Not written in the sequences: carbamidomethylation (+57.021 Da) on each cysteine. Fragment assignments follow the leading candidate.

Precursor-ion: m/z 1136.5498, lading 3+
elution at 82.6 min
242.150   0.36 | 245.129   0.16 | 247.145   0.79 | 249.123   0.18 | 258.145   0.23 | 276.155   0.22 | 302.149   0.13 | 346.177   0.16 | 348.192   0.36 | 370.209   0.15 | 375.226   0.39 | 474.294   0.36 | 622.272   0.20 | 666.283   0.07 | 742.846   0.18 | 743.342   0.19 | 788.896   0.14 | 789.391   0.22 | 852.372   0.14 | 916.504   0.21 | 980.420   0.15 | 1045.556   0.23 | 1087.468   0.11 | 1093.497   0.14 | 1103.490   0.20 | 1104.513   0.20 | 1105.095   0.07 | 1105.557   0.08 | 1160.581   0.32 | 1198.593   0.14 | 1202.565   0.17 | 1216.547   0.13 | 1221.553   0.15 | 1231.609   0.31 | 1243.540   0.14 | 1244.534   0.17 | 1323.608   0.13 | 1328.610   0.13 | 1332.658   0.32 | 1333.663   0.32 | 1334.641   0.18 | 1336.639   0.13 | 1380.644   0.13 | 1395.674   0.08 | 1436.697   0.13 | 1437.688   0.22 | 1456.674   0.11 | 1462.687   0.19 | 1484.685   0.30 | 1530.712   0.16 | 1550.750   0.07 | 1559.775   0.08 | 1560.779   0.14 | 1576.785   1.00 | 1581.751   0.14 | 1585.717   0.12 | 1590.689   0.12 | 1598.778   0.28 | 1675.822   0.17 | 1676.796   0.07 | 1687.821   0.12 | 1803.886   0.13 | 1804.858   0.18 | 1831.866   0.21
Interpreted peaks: y14 at 1576.785, b2 at 247.145, y3 at 375.226, y4 at 474.294, b3 at 348.192, internal QI at 242.150, y10 at 1160.581, y12 iso1 at 1333.663, y12 at 1332.658, y11 at 1231.609, y2-18 at 258.145, y9 at 1045.556, y14(2+) iso1 at 789.391, y2 at 276.155, b16 at 1831.866, y8 at 916.504, b13 at 1462.687, internal FT at 249.123, internal FTP at 346.177, y27(2+) at 1530.712, internal PF at 245.129, internal QIQ at 370.209, y14(2+) at 788.896, y14-17 iso1 at 1560.779, internal PGF at 302.149, y23(2+) at 1336.639, y15-17 at 1687.821, b14 at 1590.689, y14-17 at 1559.775
Matches: {"VFTPGFSNYGEQIQLQPFTADETNNIVVEK + a sodium ion in place of a proton (+21.982 Da) (site open)": "about even"}

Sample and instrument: Origin (species): Dreissena polymorpha. Digested with trypsin. The mass spectrometer used for acquisition was Q Exactive HF.